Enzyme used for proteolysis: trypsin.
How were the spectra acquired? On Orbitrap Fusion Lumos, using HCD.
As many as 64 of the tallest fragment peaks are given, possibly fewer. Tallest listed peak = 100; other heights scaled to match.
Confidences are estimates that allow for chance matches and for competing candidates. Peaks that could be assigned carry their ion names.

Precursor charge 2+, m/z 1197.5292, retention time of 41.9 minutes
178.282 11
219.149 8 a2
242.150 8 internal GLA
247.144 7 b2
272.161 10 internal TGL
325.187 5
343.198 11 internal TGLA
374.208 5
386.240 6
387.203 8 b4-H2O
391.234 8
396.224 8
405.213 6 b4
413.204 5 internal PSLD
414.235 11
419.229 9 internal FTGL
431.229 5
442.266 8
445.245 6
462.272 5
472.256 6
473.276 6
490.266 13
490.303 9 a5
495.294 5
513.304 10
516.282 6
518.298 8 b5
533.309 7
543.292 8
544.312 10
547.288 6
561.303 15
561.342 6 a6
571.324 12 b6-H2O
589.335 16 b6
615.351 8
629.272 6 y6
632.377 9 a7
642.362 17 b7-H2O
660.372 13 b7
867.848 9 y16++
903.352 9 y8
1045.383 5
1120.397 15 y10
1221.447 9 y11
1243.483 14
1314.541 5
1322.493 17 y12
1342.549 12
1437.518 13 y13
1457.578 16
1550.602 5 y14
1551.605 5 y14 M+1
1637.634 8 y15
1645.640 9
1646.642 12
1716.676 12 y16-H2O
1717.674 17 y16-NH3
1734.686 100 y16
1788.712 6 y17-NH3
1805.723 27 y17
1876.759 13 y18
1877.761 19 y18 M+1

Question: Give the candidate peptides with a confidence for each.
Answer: VFTGLAAPSLDTTGC[Carbamidomethyl]C[Carbamidomethyl]NHVDGMA 99%

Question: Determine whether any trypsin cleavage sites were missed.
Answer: Missed cleavages: none.

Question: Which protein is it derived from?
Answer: WD repeat and coiled-coil-containing protein (WDCP, Q9H6R7, Homo sapiens), residues 699 to 721.

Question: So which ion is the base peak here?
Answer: m/z 1734.686 represents y16, namely the last 16 residues (PSLDTTGCCNHVDGMA), charge 1+.

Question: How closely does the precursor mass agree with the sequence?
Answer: Using the theoretical m/z of 1197.5298, one obtains an error of -0.5 ppm.